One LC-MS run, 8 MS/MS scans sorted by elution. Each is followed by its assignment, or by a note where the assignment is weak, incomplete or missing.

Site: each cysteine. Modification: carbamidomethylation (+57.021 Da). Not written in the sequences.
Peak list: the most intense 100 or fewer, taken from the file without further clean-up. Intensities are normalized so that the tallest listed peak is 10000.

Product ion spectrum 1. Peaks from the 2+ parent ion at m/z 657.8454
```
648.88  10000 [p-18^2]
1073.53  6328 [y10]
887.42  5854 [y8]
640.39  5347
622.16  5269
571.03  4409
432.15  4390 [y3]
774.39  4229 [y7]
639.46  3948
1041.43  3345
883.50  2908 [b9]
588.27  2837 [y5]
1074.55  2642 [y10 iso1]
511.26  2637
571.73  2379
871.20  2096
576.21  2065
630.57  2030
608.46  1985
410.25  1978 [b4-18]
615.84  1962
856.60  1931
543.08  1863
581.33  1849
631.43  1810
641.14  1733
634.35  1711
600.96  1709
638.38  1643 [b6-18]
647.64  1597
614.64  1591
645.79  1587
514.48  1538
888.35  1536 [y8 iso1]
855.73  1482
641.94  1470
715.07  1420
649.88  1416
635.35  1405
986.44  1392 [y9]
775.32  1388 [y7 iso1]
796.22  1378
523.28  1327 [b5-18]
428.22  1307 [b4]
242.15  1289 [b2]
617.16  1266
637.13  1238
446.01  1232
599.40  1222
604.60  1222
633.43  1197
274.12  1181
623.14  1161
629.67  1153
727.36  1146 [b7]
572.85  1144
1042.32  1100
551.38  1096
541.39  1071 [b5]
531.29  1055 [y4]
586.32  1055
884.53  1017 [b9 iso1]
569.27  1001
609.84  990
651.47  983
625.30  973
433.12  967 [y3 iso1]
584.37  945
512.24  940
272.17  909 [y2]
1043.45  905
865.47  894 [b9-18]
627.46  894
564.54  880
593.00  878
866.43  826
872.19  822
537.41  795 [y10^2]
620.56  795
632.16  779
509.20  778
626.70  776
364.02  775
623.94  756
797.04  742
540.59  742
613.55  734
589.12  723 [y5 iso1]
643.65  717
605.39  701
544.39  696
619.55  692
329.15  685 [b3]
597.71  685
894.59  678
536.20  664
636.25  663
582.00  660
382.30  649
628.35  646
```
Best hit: IQSVIDAGVCPR
Probability correct: 0.99
Alternatives: n/a
PTMs: only the fixed ones
Molecular formula: C55H95N17O18S
Backbone bonds with an ion: 8 of 11
Precursor neutral mass: 1313.676 Da
Order taken from the database: I1-Q2, D6-A7, P11-R12

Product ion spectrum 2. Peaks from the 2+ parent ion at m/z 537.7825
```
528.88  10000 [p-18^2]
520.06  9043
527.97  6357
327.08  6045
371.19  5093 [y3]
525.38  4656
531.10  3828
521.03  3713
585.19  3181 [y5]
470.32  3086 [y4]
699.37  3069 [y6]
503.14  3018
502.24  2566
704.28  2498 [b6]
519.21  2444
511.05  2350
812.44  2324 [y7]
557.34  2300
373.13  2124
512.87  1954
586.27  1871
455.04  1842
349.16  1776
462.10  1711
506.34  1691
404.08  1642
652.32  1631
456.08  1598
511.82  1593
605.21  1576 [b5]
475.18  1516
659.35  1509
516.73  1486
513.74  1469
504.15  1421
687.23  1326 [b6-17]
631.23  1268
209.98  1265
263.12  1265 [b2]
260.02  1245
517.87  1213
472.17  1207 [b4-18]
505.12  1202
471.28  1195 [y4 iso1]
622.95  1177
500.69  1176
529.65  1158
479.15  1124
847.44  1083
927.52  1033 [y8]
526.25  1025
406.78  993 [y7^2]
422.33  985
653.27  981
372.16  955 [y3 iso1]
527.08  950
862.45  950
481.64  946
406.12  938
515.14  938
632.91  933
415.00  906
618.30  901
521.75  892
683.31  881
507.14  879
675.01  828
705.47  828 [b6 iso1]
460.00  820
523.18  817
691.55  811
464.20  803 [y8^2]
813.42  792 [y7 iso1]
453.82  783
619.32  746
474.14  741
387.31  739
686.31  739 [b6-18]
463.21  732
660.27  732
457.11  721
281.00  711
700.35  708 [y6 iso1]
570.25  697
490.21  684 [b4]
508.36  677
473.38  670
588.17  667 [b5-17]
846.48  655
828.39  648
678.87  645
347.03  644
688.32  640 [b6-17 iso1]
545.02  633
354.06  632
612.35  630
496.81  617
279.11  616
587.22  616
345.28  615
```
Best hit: FDLNDVPVR
Probability correct: 0.99
Alternatives: n/a
PTMs: none
Molecular formula: C48H75N13O15
Backbone bonds with an ion: 6 of 8
Precursor neutral mass: 1073.550 Da
Order taken from the database: P7-R9

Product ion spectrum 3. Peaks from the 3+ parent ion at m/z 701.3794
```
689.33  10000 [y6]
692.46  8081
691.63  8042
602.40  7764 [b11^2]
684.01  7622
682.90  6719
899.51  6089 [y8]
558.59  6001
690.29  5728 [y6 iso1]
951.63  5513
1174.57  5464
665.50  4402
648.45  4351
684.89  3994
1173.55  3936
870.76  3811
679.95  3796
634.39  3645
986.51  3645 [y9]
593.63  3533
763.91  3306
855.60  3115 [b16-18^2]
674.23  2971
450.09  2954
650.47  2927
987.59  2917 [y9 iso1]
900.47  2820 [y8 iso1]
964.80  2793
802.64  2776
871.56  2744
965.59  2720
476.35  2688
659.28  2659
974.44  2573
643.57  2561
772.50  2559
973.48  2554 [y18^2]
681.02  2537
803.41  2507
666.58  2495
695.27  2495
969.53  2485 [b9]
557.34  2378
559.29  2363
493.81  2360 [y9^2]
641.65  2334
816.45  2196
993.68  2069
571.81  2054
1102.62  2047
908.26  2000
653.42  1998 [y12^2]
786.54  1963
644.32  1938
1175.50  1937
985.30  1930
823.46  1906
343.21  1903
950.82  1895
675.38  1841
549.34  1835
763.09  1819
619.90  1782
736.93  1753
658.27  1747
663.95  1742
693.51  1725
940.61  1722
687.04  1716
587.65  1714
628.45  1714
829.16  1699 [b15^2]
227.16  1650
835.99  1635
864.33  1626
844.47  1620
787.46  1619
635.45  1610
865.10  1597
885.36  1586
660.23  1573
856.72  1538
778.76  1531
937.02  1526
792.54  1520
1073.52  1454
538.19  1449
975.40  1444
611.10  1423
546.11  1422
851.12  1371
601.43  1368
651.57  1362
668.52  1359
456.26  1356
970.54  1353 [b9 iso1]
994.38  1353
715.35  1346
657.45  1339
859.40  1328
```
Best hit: RLEVEGLTAFSPIDQASLR
Probability correct: 0.99
Alternatives: n/a
PTMs: none
Molecular formula: C92H152N26O30
Backbone bonds with an ion: 7 of 18
Precursor neutral mass: 2101.116 Da
Order taken from the database: L2-L7, T8-A9, P12-I13, D14-Q15, A16-R19

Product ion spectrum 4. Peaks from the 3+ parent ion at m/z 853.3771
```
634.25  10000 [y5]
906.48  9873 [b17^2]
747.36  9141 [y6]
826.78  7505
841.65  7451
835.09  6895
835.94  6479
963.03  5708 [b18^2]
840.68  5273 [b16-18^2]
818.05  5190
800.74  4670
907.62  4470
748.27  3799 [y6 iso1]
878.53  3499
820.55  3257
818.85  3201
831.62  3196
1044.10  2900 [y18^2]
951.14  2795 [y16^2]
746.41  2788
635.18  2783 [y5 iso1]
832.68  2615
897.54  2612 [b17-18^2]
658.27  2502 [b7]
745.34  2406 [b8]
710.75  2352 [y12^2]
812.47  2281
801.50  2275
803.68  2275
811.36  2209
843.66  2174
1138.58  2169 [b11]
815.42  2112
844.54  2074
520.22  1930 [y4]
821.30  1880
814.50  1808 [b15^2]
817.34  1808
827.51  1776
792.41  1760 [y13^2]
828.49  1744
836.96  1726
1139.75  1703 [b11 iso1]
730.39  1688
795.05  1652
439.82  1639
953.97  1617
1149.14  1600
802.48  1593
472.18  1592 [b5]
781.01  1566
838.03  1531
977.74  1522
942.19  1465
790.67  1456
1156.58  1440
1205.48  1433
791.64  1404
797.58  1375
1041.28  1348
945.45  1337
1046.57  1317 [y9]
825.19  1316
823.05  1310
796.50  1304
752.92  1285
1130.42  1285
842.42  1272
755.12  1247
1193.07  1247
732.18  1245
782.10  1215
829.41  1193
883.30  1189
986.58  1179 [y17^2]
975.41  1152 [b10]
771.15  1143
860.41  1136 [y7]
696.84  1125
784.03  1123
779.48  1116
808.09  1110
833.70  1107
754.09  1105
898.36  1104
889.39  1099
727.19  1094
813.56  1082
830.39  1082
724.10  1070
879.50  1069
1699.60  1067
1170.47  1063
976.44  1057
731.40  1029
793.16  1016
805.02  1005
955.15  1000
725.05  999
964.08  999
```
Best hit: AATDIDASTEYNMEDALLNDETR
Probability correct: 0.99
Alternatives: n/a
PTMs: none
Molecular formula: C104H164N28O45S
Backbone bonds with an ion: 12 of 22
Precursor neutral mass: 2557.109 Da
Order taken from the database: A1-I5, T9-E10, N12-E14, D20-R23

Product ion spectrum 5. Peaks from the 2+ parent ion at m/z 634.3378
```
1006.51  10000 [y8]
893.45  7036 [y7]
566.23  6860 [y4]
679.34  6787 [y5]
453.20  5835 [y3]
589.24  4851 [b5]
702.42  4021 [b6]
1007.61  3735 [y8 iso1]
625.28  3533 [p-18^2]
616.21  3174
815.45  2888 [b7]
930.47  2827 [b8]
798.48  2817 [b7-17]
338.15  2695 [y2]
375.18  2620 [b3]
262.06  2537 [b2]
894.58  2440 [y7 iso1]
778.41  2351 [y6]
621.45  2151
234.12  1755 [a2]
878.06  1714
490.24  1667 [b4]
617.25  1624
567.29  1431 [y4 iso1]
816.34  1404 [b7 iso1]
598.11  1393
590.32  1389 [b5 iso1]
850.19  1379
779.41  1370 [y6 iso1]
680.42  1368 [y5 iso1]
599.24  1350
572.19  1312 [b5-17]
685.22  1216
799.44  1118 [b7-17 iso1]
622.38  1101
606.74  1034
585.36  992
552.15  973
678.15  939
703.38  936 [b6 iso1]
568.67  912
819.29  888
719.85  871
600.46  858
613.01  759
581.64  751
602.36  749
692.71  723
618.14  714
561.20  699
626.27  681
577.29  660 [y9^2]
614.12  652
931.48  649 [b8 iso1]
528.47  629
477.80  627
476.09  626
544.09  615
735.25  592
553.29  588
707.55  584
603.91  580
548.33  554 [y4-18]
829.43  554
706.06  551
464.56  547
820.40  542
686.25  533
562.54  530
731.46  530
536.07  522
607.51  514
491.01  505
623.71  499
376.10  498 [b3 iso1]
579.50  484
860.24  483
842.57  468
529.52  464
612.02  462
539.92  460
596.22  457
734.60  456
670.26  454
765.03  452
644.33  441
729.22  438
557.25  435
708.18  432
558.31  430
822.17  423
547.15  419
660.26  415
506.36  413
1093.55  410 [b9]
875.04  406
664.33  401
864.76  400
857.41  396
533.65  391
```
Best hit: NFLDVLLDYR
Probability correct: 0.99
Alternatives: n/a
PTMs: none
Molecular formula: C59H90N14O17
Backbone bonds with an ion: 9 of 9
Precursor neutral mass: 1266.661 Da
Order taken from the database: none

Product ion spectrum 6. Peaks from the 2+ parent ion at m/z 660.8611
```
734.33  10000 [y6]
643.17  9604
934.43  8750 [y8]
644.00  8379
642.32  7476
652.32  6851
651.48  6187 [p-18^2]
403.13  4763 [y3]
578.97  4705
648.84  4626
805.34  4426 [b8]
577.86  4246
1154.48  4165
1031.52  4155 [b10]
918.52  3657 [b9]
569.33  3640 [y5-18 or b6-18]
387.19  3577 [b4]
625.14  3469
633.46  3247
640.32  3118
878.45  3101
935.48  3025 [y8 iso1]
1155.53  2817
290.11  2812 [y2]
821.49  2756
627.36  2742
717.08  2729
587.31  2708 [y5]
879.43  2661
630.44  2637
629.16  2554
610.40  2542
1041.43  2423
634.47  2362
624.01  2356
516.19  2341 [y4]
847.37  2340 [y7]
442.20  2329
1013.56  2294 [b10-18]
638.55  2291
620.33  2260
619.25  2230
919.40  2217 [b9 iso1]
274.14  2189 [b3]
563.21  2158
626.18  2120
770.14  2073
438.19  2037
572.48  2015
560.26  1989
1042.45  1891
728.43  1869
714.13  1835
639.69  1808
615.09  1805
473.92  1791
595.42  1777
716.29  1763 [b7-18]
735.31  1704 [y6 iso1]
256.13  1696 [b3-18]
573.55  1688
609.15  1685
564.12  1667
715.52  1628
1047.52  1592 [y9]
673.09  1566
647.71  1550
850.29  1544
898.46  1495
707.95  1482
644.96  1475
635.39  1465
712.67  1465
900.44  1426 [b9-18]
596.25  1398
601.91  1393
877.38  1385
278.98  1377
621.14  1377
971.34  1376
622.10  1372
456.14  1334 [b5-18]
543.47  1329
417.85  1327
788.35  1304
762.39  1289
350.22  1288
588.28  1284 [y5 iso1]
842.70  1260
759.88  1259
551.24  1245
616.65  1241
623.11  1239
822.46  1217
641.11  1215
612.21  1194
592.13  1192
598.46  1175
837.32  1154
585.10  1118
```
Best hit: DSAISIFALLDR
Probability correct: 0.80
Alternatives: DSAISLFALLDR - 0.15
These differ only by I and L, which have the same mass.
Precursor neutral mass: 1319.708 Da

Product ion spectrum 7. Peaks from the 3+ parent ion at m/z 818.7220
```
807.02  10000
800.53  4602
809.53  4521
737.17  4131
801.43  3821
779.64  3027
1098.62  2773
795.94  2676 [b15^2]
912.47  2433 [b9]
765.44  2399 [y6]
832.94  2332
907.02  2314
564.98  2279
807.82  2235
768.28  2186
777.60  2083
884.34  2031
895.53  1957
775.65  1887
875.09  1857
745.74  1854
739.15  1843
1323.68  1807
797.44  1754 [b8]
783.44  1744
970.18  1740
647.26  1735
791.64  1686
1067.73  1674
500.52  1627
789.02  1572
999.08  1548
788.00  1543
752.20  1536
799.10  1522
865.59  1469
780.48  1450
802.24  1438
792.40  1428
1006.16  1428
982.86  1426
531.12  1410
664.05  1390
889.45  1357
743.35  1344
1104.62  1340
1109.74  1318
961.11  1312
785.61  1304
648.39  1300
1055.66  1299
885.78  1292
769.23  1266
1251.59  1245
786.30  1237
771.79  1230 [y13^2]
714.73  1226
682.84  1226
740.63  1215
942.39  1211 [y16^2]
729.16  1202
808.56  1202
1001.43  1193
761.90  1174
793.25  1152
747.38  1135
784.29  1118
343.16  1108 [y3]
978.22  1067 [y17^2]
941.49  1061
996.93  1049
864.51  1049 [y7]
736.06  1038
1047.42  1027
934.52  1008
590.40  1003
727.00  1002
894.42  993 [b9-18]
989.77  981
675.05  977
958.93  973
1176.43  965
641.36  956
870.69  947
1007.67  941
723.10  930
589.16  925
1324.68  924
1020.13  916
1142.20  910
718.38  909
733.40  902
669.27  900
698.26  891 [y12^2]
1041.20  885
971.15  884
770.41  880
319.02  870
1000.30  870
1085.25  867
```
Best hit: GVDLDALLDM(+15.99)STDDLVQM(+15.99)FPAR
Probability correct: 0.90
Alternatives: n/a
PTMs: oxidation on M10 and oxidation on M18
Molecular formula: C104H168N26O38S2
Backbone bonds with an ion: 8 of 21
Precursor neutral mass: 2453.144 Da
Order taken from the database: G1-D5, S11-L15, Q17-F19, P20-R22

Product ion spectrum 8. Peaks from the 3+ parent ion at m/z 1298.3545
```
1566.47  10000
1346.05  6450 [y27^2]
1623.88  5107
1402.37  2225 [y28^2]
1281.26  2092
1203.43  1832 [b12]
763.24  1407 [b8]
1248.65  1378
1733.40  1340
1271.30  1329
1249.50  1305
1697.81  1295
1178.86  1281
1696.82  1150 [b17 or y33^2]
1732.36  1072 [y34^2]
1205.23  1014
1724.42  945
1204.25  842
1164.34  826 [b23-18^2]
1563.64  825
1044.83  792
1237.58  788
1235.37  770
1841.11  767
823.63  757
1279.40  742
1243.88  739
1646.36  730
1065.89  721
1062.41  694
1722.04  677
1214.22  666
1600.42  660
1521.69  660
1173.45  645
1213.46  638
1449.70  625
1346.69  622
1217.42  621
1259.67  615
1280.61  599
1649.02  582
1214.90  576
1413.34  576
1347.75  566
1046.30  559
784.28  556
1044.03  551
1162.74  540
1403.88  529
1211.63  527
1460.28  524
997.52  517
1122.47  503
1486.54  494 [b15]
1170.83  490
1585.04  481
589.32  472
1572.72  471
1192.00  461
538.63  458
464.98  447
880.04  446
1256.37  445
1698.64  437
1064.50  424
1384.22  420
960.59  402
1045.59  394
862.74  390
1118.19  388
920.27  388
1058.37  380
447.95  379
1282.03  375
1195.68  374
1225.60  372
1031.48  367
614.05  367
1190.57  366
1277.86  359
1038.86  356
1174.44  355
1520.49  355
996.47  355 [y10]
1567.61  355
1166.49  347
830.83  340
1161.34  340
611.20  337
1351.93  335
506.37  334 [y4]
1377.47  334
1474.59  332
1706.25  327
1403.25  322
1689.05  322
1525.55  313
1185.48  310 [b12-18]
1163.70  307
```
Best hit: ATDAAAFDPDDLPSVPLLLLVLPTHDAGAPPPGAAFLAR
Probability correct: 0.90
Alternatives: n/a
PTMs: none
Molecular formula: C179H278N44O53
Backbone bonds with an ion: 7 of 38
Precursor neutral mass: 3892.042 Da
Order taken from the database: A1-A5, A6-D8, P9-D11, P13-V15, P16-A29, P30-A35, F36-R39

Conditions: Enzymatic digestion was performed using trypsin. Fragmentation method: CID. Fragments were measured at unit resolution, so match them within 0.5 m/z.